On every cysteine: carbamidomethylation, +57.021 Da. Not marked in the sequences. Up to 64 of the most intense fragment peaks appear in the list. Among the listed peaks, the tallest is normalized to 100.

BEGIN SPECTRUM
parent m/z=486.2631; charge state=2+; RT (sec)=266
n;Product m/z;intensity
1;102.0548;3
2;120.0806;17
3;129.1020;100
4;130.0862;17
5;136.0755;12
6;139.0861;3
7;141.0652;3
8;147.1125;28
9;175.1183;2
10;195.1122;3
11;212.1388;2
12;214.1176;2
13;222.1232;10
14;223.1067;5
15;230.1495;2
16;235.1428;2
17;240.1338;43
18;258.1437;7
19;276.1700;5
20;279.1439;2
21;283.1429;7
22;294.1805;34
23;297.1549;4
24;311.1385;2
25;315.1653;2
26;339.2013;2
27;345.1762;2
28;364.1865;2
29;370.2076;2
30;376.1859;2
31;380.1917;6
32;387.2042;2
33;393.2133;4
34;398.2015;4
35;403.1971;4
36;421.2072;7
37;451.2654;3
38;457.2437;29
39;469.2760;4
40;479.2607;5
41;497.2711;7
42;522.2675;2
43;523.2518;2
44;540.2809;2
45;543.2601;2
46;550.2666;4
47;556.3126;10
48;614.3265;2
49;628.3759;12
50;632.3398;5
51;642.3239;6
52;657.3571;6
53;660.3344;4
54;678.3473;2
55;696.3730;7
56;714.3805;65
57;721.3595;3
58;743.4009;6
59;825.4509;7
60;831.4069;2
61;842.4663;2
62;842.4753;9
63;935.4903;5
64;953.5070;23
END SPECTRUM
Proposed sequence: EKGTVYFK
Certainty: almost certain
PTMs: none | Calculated monoisotopic mass: 970.5124 Da | Precursor error: -0.8 ppm | Intensity explained: 75% | Cleavages seen: 7 of 7 | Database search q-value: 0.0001 | Precursor neutral mass: 970.512 Da
Annotated peaks:
mz,ion
147.1125,y1+
294.1805,y2+
457.2437,y3+
556.3126,y4+
657.3571,y5+
714.3805,y6+
842.4753,y7+
258.1437,b2+
315.1653,b3+
678.3473,b6+
129.1020,y1-H2O+
130.0862,y1-NH3+
276.1700,y2-H2O+
696.3730,y6-H2O+
825.4509,y7-NH3+
240.1338,b2-H2O+
297.1549,b3-H2O+
398.2015,b4-H2O+
497.2711,b5-H2O+
660.3344,b6-H2O+
102.0548,a1+
230.1495,a2+
283.1429,int(YF-CO)
311.1385,int(YF)
364.1865,int(TVY)
421.2072,int(GTVY)
120.0806,imm(F)
136.0755,imm(Y)

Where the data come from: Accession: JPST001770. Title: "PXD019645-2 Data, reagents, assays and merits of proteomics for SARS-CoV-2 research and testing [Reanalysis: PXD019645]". Proteins were cut into peptides with trypsin. Source instrument: Orbitrap Fusion Lumos.